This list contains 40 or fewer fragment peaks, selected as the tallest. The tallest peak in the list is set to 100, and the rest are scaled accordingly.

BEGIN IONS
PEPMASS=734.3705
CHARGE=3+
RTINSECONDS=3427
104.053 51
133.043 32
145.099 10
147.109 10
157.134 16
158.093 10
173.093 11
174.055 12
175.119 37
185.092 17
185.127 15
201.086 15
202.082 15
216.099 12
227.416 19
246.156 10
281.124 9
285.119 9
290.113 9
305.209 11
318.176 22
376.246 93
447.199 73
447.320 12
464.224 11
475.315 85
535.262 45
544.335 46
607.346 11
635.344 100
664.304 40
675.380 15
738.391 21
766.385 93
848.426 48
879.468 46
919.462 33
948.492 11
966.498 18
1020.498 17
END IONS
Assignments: 175.119 is y1 +R, 246.156 is y2 +A, 464.224 is y3 +W(diox), 535.262 is y4 +A, 664.304 is y5 +E, 848.426 is y7 +IA, 919.462 is y8 +A, 1020.498 is y9 +T, 376.246 is b1 +(itraq8)-A, 475.315 is b2 +V, 635.344 is b3 +C(cam), 766.385 is b4 +M, 879.468 is b5 +L, 966.498 is b6 +S, 158.093 is y1-NH3, 447.199 is y3-NH3, 948.492 is b6-H2O, 447.320 is a2, 607.346 is a3, 738.391 is a4, 157.134 is int(AI-CO), 173.093 is int(TA), 185.127 is int(AI), 201.086 is int(AE), 202.082 is int(SN), 216.099 is int(NT), 290.113 is int(AW(diox)), 104.053 is immonium M, 133.043 is immonium C(cam)
First choice: (itraq8)-AVC(cam)MLSNTTAIAEAW(diox)AR
Chance of being right: 0.90
Monoisotopic mass: 2200.0923 Da
Explained intensity: 85%
Bond coverage: 14 of 16
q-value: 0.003
Observed mass: 2200.090 Da
Residues whose order the peaks leave open: N7-T8, I11-A12

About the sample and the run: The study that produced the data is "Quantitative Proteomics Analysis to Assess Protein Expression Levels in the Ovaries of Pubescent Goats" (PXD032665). Sample species: Capra hircus. The sample: strain: Anhui white goat; material: ovary; itraq mix: prepubertal and pubertal ovaries. Digestion protease: trypsin. Instrument for these spectra: Q Exactive HF.